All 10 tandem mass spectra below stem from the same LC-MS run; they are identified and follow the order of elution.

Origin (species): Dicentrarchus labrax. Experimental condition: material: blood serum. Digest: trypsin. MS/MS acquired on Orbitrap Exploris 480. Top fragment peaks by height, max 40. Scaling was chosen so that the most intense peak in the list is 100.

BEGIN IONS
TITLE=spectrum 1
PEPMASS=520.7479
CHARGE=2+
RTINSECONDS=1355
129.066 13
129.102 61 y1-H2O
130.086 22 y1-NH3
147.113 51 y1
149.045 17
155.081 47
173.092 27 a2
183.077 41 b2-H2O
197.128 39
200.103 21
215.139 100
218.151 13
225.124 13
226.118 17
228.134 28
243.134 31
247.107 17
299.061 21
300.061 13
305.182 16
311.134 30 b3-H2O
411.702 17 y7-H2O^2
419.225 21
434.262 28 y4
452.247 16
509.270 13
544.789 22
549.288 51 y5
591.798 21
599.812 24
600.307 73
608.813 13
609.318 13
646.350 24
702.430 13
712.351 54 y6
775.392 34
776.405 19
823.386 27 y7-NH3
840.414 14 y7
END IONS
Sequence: EAQYDSSLK 99%
PTMs: none
Monoisotopic mass: 1039.4822 Da
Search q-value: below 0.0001
Protein's organism: Dicentrarchus labrax
Measured neutral mass: 1039.481 Da
Likely co-fragmented peptide: ELVQANKENLNSAK (3+, m/z 519.95): y2 218.151, b2 243.134, y3 305.182, y4 419.225, y6 646.350, y7 775.392

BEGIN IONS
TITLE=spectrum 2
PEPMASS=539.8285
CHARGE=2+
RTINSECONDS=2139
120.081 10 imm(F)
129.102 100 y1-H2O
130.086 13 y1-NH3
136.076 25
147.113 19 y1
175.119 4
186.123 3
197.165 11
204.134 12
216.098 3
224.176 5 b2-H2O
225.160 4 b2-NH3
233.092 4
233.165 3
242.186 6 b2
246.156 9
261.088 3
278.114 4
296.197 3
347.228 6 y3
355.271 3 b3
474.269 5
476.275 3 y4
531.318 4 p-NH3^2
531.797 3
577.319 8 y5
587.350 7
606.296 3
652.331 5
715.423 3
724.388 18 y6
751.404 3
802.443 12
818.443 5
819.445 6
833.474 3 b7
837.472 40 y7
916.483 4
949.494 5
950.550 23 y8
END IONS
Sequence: KLLFTETVK 99%
PTMs: none
Monoisotopic mass: 1077.6434 Da
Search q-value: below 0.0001
Protein's organism: Dicentrarchus labrax
Measured neutral mass: 1077.642 Da

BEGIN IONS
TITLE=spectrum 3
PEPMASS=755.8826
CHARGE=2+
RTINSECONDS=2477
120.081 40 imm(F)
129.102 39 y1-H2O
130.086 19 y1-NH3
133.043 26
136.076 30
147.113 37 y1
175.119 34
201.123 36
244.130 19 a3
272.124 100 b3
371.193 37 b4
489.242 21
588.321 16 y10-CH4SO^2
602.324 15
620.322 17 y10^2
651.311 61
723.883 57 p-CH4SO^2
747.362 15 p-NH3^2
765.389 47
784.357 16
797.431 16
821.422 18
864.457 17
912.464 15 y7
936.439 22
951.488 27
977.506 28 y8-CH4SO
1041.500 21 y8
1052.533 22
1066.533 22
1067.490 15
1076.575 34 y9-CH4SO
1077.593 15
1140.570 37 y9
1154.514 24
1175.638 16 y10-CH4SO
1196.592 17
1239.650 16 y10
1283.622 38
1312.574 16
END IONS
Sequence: DGVVVETDRM[Oxidation]FVK 90%
PTMs: oxidation on M10
Monoisotopic mass: 1509.7497 Da
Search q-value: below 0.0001
Protein's organism: Dicentrarchus labrax
Measured neutral mass: 1509.751 Da
Likely co-fragmented peptide: EVSGSTSVYLGQER (2+, m/z 756.37): y1 175.119, y4 489.242, y5 602.324, y6 765.389, y7 864.457, y8 951.488, y9 1052.533, y11 1196.592, y12 1283.622

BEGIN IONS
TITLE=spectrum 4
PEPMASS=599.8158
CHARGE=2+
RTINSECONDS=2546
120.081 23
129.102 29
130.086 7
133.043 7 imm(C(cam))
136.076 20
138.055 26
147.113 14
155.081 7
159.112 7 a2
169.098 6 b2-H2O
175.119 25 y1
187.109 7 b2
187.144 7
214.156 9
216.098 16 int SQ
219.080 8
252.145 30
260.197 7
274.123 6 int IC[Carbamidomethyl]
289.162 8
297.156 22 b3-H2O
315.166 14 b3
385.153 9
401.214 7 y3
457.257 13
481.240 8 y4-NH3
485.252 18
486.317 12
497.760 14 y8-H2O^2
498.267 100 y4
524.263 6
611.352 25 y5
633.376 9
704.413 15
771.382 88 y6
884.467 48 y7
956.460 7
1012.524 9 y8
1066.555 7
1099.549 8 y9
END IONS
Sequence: VSQIC[Carbamidomethyl]LPPER 99%
PTMs: carbamidomethylation on C5
Monoisotopic mass: 1197.6176 Da
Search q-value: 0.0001
Protein's organism: Dicentrarchus labrax
Measured neutral mass: 1197.617 Da

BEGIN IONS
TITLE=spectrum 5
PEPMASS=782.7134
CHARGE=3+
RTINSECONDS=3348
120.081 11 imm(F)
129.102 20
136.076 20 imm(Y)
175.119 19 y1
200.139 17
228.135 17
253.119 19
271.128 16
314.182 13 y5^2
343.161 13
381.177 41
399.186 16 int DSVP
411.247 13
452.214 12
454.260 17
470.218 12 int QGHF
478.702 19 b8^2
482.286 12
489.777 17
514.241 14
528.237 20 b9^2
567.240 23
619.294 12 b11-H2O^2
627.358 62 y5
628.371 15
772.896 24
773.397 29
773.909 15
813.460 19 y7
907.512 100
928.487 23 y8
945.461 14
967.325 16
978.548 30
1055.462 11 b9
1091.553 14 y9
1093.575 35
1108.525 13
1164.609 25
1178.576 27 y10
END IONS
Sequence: EYHQGHFGVISYDSVPQINR 90%
PTMs: none
Monoisotopic mass: 2345.1189 Da
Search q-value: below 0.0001
Protein's organism: Dicentrarchus labrax
Measured neutral mass: 2345.118 Da

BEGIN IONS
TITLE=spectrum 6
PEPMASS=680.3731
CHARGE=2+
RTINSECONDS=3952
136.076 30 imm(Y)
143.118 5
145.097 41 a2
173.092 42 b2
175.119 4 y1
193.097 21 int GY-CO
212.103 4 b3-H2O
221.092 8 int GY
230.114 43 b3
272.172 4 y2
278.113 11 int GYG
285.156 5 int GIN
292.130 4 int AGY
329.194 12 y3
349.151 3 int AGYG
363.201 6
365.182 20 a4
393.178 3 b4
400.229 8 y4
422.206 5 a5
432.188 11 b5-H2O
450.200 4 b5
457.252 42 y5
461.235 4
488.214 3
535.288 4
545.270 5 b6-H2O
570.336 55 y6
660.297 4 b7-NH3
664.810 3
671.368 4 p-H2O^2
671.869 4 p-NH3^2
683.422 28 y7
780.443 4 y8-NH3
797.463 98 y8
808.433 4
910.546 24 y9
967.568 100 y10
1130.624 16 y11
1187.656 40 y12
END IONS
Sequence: TAGYGINILGAGPR 99%
PTMs: none
Monoisotopic mass: 1358.7306 Da
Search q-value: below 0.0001
Protein's organism: Dicentrarchus labrax
Measured neutral mass: 1358.732 Da

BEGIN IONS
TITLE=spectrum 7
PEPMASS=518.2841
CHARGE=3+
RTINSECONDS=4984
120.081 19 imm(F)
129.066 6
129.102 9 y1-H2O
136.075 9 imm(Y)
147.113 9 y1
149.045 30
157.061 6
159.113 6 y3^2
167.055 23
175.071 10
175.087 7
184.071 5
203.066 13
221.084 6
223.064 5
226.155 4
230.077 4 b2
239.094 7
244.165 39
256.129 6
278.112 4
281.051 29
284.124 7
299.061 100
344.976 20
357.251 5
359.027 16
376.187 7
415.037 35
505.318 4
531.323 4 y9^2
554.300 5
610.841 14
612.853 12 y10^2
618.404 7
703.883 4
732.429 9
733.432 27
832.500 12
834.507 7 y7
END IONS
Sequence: NDVYNIFKEIGIK 90%
PTMs: none
Monoisotopic mass: 1551.8297 Da
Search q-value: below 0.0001
Protein's organism: Dicentrarchus labrax
Measured neutral mass: 1551.830 Da

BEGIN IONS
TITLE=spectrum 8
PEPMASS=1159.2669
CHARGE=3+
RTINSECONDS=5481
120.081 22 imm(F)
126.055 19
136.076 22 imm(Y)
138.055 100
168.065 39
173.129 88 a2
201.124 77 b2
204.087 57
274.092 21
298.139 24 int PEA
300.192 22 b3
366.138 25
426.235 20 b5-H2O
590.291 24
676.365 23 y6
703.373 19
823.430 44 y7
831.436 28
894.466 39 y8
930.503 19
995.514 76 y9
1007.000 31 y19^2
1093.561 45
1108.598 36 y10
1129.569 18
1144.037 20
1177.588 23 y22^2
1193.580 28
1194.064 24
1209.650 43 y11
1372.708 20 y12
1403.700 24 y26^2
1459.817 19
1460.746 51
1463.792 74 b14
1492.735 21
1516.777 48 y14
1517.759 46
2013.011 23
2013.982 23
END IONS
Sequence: SIVSGILDLSHPMIPEAAQGSYTITAFTNKGEK 90%
PTMs: none
Monoisotopic mass: 3474.7705 Da
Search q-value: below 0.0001
Protein's organism: Dicentrarchus labrax
Measured neutral mass: 3474.779 Da

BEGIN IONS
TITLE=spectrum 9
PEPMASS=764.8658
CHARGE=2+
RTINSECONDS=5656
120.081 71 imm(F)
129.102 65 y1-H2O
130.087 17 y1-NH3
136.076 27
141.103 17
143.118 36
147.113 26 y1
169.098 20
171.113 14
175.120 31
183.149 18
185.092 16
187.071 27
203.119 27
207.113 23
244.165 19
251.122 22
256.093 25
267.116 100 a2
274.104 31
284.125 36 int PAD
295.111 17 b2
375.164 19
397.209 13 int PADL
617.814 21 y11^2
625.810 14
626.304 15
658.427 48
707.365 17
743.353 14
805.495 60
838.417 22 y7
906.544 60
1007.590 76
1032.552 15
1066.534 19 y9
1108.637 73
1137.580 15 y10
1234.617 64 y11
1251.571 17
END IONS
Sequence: M[Oxidation]FPADLMQSLMTK 99%
PTMs: oxidation on M1
Monoisotopic mass: 1527.7135 Da
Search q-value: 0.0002
Protein's organism: Dicentrarchus labrax
Measured neutral mass: 1527.717 Da

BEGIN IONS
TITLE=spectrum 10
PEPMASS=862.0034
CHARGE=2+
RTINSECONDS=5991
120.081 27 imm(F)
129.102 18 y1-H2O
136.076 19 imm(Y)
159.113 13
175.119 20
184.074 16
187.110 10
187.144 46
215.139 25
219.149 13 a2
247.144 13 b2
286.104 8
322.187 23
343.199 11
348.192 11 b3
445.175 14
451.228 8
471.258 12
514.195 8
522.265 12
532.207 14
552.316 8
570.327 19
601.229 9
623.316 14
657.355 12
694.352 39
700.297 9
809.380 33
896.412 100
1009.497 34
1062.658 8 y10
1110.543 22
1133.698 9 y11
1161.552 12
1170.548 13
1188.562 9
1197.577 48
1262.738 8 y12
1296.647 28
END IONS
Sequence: VFTLEATAYALLALVK 90%
PTMs: none
Monoisotopic mass: 1721.9968 Da
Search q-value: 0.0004
Protein's organism: Dicentrarchus labrax
Measured neutral mass: 1721.992 Da
Likely co-fragmented peptide: TLQGAVSPMTDSVVSTISDATAEFR (3+, m/z 861.76): y1 175.119, b2 215.139, y2 322.187, b3 343.199, y3 451.228, b5 471.258, y4 522.265, b6 570.327, y5 623.316, b7 657.355, y6 694.352, y7 809.380, y8 896.412, y9 1009.497, y10 1110.543, b12 1188.562, y11 1197.577, y12 1296.647